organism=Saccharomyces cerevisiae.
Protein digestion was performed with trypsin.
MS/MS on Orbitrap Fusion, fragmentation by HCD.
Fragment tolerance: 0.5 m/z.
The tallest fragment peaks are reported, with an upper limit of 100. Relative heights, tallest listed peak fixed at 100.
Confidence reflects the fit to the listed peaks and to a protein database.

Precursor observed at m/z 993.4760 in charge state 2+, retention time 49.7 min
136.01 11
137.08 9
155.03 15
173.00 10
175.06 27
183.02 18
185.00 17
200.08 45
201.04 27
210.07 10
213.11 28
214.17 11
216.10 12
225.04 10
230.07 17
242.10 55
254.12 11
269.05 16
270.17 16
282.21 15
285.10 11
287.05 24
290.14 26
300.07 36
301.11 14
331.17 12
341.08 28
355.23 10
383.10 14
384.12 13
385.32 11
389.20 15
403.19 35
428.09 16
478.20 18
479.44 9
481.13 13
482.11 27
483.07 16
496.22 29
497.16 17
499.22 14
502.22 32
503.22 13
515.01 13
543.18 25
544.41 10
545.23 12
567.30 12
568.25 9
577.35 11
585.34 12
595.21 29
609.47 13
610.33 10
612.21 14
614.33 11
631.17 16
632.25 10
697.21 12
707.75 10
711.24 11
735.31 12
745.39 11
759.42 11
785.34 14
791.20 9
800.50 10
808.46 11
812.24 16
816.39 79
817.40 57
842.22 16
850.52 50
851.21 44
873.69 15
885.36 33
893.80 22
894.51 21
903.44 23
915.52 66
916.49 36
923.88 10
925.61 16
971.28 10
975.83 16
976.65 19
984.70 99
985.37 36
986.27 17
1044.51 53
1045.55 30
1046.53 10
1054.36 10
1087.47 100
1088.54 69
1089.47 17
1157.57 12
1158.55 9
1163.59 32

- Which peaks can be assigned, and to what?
  175.06 = y1, 183.02 = b2-NH3, 200.08 = b2, 269.05 = b3-H2O, 270.17 = b3-NH3, 287.05 = b3, 290.14 = y2, 384.12 = b4, 403.19 = y3, 481.13 = b5-H2O, 482.11 = b5-NH3, 499.22 = b5, 502.22 = y4, 503.22 = y4+i, 614.33 = y5-NH3, 631.17 = y5, 697.21 = b7-NH3, 759.42 = y6, 812.24 = b8-NH3, 816.39 = y7, 850.52 = y15^2, 915.52 = y8, 916.49 = y8+i, 984.70 = prec-H2O^2, 1044.51 = y9, 1045.55 = y9+i, 1054.36 = b10-NH3, 1157.57 = y10, 1158.55 = y10+i

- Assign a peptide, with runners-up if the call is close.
  QASPDQSDLEVGQEVLDR (confident, 99%)

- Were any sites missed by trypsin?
  The peptide contains none.